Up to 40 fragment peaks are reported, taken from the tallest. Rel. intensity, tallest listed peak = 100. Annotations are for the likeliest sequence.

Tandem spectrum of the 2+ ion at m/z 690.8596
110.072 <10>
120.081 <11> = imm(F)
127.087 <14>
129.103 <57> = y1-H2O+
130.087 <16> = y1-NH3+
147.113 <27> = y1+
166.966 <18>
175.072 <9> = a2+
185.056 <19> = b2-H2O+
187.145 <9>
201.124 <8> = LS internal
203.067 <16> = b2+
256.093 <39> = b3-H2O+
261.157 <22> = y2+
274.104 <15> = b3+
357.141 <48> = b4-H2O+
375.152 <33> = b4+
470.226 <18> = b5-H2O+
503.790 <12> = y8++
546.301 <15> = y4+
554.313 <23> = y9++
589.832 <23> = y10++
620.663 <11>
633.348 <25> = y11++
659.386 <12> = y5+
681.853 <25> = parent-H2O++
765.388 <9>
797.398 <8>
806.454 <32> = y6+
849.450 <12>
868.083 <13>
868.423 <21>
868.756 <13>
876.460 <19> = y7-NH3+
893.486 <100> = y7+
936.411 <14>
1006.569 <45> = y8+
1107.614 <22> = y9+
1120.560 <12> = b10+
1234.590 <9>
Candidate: DSATLSFLRENK
Chance of being right: 99%
Mods: none | Chemical formula: C59H97N17O21 | Share of listed intensity explained: 81% | Bond coverage: 10 of 11 | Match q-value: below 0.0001

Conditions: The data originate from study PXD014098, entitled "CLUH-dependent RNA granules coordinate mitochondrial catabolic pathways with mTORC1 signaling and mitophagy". The analysed material came from Mus musculus. Sample conditions: material: primary hepatocytes; genotype: liver-specific Cluh knockout. The digest was prepared with trypsin. The peptide ions were fragmented by HCD; the mass spectrometer was Q Exactive.